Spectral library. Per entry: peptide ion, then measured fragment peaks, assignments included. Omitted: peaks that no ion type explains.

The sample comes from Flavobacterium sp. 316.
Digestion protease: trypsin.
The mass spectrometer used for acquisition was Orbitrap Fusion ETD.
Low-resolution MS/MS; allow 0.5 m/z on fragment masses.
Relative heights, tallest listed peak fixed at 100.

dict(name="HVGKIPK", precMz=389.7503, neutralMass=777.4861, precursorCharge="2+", productMz=np.array([129.2,147.1,209.2,226.2,237.1,244.1,357.2,422.3,423.4,507.4,517.3,535.4,536.2,542.4,543.4]), int=np.array([73,34,98,39,68,100,15,15,4,9,18,5,2,7,3]), assignment=["y(1)-H2O","y(1)","a(2)","y(2)-H2O","b(2)","y(2)","y(3)","b(4)","b(4) 13C","a(5)","b(5)-H2O","b(5)","b(5) 13C","y(5)","y(5) 13C"])
Chance of being right: 95%